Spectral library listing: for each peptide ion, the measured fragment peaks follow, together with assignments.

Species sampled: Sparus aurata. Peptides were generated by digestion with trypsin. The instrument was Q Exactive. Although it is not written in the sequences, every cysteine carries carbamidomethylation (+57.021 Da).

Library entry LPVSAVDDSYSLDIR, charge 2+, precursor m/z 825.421
120.080|49
129.102|63
130.085|23
136.075|70 Y immonium
141.101|14
147.112|55
157.096|18
169.096|30
169.132|29
175.118|43 y1
183.148|89 a2
185.091|22
185.163|16
189.085|17
197.127|19
200.138|15
201.122|17
207.111|17
211.143|100 b2
216.097|13
217.080|64
217.096|14
226.117|14
232.110|23
235.106|32
244.164|16
260.105|15
282.886|16
288.201|59 y2
317.125|17
329.155|17
330.164|44
355.195|19 PVSA internal
377.680|20
500.270|14
546.780|14
592.312|20
614.314|14
617.307|17
651.824|37
718.345|19
785.398|23
851.363|24
853.439|15 y7
962.397|17
968.460|13 y8
975.518|43
980.430|17
1018.542|20
1023.529|16
1079.500|17
1083.487|38 y9
1090.551|16
1092.489|36
1148.587|14
1149.588|14
1150.581|15
1182.558|23 y10
1220.620|33
1234.549|13
1253.597|14 y11
1302.636|52
1324.651|13
1340.625|43 y12
Estimated probability: 0.99

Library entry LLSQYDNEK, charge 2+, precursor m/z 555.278
84.045|16 E-18 immonium
84.081|17 K-17 immonium
86.097|100 L/I immonium
87.055|2 N immonium
88.039|4 D immonium
89.071|5
101.071|39 Q immonium
102.055|12 E immonium
104.053|7
110.071|6
115.086|3
120.080|38
129.065|3
129.102|20 y1-18
130.086|5 y1-17
136.075|29 Y immonium
147.112|12 y1
158.092|3
173.127|3
175.089|3
175.118|10
183.075|4
185.164|4
187.107|4
191.080|3
191.117|18
196.143|3
197.127|9
199.179|21 a2
200.102|9
201.122|3
203.084|3
214.154|5
215.138|45
216.097|5
217.081|3
219.111|13
227.174|6 b2
236.138|2
243.133|29
258.143|3 y2-18
319.171|14
333.175|13
347.169|13
372.187|3 y3-18
390.196|3 y3
432.242|6
434.195|8
437.204|13
503.280|3
505.222|3 y4
522.772|8
563.240|6
647.331|6
650.270|39 y5-18
668.283|5 y5
704.353|20
763.353|24
867.415|28
874.385|6
883.374|14 y7
891.411|7
962.446|3
996.456|4 y8
Estimated probability: 0.95

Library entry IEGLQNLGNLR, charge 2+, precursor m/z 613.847
86.096|100 L/I immonium
88.039|5
101.071|21 Q immonium
102.055|12 E immonium
104.053|34
110.071|19
120.080|69
129.065|20
129.102|22
130.086|10
136.075|67
143.117|16
147.112|19
157.096|10
158.091|5 y1-17
159.091|13
169.096|5
171.112|13
175.118|14 y1
183.148|6
185.091|14
186.086|14
187.070|7
187.106|15
201.122|6
211.143|7
215.138|26 a2
217.132|10
226.117|9
229.099|6
233.127|7
243.132|19 b2
244.091|8
262.138|9
283.110|6
283.142|17
284.170|6
298.120|6
300.153|25 b3
301.112|9
316.130|17
360.153|5
372.222|22
385.241|5
387.204|5
415.198|6
459.264|22 y4
460.218|6
492.716|20
572.348|9 y5
600.314|15
625.279|9
686.390|23 y6
740.304|13
797.421|6 y7-17
810.449|16
814.448|23 y7
830.339|6
887.372|15
958.512|10
984.419|12
984.545|29 y9
1016.420|10
1113.595|7 y10
Estimated probability: 0.99

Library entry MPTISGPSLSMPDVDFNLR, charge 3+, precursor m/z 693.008
143.081|3
143.117|3
147.112|10
159.091|4
169.096|3
173.128|3 IS-28 internal
175.118|13 y1
181.096|3 PT-18 internal
183.112|6 IS-18 internal
183.148|3
185.091|12 PS internal
185.164|3
186.123|3
187.143|3 TI-28 internal
193.096|3
199.107|3 PT internal
200.138|4 NL-28 internal
201.122|6 IS internal
213.086|23 PD internal
215.138|4 TI internal
228.133|5 NL internal
260.196|4
288.201|4 y2
294.180|3
312.136|4 b3-18
312.154|5 PDV internal
330.146|4 b3
357.248|9
385.097|3
402.244|3 y3
424.217|4
425.219|4 b4-18
427.180|7 PDVD internal
443.230|5 b4
488.246|26 y8^2
512.253|3 b5-18
530.262|5 b5
549.312|29 y4
569.272|3 b6-18
587.282|8 b6
648.404|3
664.338|23 y5
753.354|11 b8-18
763.406|36 y6
769.479|5
770.481|9
771.367|11 b8
797.388|4
866.441|4 b9-18
878.432|30 y7
882.561|3
883.564|9
884.449|4 b9
935.462|4
949.536|3
953.471|20 b10-18
958.462|3 y8-17
965.465|3
971.480|6 b10
975.484|100 y8
1096.599|4
1106.525|4 y9
1154.682|3
1193.555|5 y10
Estimated probability: 0.99